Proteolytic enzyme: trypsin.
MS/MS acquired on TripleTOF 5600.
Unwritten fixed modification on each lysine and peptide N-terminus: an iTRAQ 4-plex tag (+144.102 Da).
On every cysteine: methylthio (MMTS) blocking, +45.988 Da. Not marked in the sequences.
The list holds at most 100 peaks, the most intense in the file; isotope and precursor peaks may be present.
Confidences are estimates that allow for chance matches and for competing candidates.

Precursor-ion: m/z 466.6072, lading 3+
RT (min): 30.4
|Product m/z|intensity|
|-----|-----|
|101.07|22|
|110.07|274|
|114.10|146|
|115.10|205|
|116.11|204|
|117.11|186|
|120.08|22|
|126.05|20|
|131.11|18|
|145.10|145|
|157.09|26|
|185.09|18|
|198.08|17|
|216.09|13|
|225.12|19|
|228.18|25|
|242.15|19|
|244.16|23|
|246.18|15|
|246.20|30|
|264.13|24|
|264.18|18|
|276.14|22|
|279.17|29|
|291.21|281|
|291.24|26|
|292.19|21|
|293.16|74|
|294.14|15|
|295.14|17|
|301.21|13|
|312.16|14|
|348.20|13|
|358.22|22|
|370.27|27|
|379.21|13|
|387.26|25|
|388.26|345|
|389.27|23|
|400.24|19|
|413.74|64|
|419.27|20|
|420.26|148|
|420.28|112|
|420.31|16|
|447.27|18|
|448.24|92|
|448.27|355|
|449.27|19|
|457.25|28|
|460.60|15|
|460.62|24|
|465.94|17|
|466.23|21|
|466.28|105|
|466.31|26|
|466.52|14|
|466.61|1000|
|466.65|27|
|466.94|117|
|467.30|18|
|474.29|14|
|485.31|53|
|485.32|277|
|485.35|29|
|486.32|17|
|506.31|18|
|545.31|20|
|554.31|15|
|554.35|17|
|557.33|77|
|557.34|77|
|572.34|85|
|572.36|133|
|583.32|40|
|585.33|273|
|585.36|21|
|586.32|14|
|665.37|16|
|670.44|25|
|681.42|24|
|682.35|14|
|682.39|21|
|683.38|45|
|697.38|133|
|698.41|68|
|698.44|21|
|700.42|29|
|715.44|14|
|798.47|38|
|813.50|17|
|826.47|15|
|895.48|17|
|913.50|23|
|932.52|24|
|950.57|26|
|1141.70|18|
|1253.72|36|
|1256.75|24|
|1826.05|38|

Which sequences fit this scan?
FGVHLQSPPK (0.99)

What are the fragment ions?
tag reporter (114.10) | tag reporter (115.10) | tag reporter (116.11) | tag reporter (117.11) | int. LQ (242.15) | a1 (264.18) | y1 (291.21) | b4^2+ (293.16) | y2 (388.26) | y2 iso1 (389.27) | b6^2+ (413.74) | b7-H2O^2+ (448.24) | b3 (448.27) | b3 iso1 (449.27) | b7^2+ (457.25) | precursor-H2O^3+ (460.60) | precursor^3+ (466.61) | precursor^3+ iso1 (466.94) | y3 (485.32) | y3 iso1 (486.32) | y9-NH3^2+ (545.31) | b9^2+ (554.31) | y4-H2O (554.35) | a4 (557.33) | y4 (572.36) | b4 (585.33) | y5-H2O (682.39) | y5-NH3 (683.38) | b5 (698.41) | y5 (700.42) | a6 (798.47) | y6 (813.50) | b6 (826.47) | b7-H2O (895.48) | b7 (913.50) | y7-H2O (932.52) | y7 (950.57)

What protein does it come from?
GDP-Man:Man(3)GlcNAc(2)-PP-Dol alpha-1,2-mannosyltransferase (ALG11, Q9XEE9), residues 91 to 100 (not unique: other genes encoding it, 2).

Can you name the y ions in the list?
y1, y2, y3, y4, y5, y6 and y7.